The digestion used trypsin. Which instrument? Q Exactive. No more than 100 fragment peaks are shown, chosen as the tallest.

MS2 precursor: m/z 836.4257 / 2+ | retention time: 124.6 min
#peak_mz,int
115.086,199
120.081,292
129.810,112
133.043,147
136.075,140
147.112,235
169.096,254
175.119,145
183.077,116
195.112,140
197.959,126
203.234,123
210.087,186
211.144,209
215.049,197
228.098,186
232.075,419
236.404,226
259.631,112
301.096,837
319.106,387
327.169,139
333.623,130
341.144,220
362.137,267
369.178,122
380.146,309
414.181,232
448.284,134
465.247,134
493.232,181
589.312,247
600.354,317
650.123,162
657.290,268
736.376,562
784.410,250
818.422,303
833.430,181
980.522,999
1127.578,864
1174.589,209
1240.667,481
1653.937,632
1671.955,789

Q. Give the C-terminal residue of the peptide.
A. Lysine, K.

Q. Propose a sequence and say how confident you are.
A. AC[+57.0215]SIIFPLIYSEMK
Reliability: 99%
Close rivals: nothing close

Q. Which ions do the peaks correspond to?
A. 147.112 [y1+ +K], 657.290 [y5+], 1127.578 [y9+], 1240.667 [y10+ +I], 232.075 [b2+ +AC[+57.0215]], 319.106 [b3+ +S], 301.096 [b3-H2O+], 414.181 [b4-H2O+], 362.137 [internal YSE-H2O], 380.146 [internal YSE], 493.232 [internal IYSE], 120.081 [imm. F], 133.043 [imm. C(cam)], 136.075 [imm. Y]

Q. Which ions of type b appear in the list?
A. b2 and b3.